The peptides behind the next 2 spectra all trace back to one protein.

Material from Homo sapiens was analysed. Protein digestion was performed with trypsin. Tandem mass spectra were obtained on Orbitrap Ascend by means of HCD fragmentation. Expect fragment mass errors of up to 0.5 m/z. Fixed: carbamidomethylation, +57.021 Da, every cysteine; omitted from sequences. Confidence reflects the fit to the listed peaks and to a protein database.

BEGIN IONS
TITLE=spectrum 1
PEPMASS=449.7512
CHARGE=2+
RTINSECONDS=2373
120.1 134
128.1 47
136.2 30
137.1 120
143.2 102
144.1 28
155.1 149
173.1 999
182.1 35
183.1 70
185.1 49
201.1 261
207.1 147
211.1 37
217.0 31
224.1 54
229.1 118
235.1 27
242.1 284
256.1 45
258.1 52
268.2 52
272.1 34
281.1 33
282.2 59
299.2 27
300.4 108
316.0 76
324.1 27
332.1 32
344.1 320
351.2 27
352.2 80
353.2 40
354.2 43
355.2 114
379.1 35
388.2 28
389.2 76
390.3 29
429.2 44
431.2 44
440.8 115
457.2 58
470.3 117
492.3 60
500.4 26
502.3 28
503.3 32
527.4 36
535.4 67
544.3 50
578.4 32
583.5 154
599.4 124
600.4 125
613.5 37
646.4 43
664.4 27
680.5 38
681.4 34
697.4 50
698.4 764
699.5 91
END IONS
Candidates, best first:
#1 SLDLDISK(+8.01) (almost certain)
Labelled peaks:
155.1  y1
242.1  y2
355.2  y3
470.3  y4
583.5  y5
698.4  y6
201.1  b2
316.0  b3
429.2  b4
544.3  b5
137.1  y1-H2O
224.1  y2-H2O
183.1  b2-H2O
173.1  a2
440.8  precursor-H2O²⁺
699.5  y6 iso1

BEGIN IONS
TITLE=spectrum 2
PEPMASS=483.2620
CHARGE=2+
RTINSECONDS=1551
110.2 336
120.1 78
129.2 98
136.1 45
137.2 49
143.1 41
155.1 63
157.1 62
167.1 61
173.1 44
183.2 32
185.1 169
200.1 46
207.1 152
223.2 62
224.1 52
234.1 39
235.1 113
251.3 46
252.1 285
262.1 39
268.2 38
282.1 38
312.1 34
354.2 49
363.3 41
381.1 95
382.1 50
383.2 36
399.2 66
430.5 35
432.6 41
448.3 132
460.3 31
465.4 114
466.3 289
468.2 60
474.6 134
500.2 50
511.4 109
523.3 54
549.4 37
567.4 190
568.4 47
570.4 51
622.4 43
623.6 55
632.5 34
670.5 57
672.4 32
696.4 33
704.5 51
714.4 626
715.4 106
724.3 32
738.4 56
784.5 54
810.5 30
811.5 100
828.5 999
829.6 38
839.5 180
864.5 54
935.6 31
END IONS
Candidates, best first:
#1 HNFTPLAR(+10.01) (almost certain)
Labelled peaks:
185.1  y1
466.3  y4
567.4  y5
714.4  y6
828.5  y7
252.1  b2
399.2  b3
500.2  b4
167.1  y1-H2O
448.3  y4-H2O
549.4  y5-H2O
696.4  y6-H2O
810.5  y7-H2O
811.5  y7-NH3
234.1  b2-H2O
235.1  b2-NH3
381.1  b3-H2O
474.6  precursor-H2O²⁺
120.1  F immonium
568.4  y5 iso1
715.4  y6 iso1
829.6  y7 iso1

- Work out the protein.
  3-ketoacyl-CoA thiolase, mitochondrial (ACAA2, P42765).

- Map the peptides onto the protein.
  HNFTPLAR (271-278), SLDLDISK (333-340).

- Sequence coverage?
  They cover 4% of the protein, 16 of its 397 residues.